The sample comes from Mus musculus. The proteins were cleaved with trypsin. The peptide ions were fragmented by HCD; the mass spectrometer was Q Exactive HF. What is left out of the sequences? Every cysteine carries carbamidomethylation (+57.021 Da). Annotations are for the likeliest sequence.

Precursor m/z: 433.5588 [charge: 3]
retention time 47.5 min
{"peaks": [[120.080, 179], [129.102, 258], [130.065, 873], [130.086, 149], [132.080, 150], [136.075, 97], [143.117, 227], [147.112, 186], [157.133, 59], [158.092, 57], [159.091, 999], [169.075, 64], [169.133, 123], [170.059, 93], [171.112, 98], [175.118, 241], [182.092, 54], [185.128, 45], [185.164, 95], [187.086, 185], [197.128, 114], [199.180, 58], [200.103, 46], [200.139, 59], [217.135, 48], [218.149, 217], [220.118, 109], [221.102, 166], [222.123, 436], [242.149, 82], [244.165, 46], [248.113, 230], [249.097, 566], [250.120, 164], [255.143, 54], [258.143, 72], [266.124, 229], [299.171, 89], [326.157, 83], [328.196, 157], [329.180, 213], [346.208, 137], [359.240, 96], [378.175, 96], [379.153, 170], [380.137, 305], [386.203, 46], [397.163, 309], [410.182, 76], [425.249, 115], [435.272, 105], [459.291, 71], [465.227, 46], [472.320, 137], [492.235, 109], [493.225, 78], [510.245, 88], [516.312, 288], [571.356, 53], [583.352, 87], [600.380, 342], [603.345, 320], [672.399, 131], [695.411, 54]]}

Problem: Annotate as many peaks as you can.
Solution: y1 +K 147.112; y2 +A 218.149; y3 +Q 346.208; y4 +I 459.291; y5 +G 516.312; y6 +S 603.345; b2 +QH 266.124; b3 +M 397.163; b4 +L 510.245; y1-H2O 129.102; y1-NH3 130.086; y2-H2O 200.139; y3-H2O 328.196; y3-NH3 329.180; b2-H2O 248.113; b2-NH3 249.097; b3-H2O 379.153; b3-NH3 380.137; b4-H2O 492.235; b4-NH3 493.225; internal GI-CO 143.117; internal GI 171.112; internal QA 200.103; internal IQ 242.149; internal SGI 258.143; internal GIQ 299.171; internal SGIQ 386.203; imm(W) 159.091

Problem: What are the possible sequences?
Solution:
1. QHMLWSGIQAK: 99%

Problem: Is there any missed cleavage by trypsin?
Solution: No.

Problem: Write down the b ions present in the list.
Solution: b2, b3 and b4.